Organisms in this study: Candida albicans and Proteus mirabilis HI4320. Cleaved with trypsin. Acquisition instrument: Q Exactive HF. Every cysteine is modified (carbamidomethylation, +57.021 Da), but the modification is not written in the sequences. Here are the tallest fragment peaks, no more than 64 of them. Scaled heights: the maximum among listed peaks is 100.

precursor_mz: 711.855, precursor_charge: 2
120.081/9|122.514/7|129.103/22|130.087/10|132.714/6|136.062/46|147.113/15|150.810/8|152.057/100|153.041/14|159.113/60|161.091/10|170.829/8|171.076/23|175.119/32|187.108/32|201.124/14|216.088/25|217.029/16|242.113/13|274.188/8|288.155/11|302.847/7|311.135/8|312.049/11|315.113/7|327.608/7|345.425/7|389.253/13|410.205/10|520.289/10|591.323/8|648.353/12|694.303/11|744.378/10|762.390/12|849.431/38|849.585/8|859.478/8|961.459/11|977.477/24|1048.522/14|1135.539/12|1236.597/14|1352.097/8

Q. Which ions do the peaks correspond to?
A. y1 (175.119), y3 (389.253), y4 (520.289), y5 (591.323), y6 (648.353), y7 (762.390), y8 (849.431), y9 (977.477), y10 (1048.522), y11 (1135.539), y12 (1236.597), b2 (187.108), b3 (288.155), y7-H2O (744.378), a2 (159.113)

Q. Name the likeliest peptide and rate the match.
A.
  SVTSAQSNGAMLTR 99%

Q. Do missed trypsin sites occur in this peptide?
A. It has none.

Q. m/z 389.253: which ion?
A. m/z 389.253 is y3: the last 3 residues (LTR), charge 1+.

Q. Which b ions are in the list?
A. b2 and b3.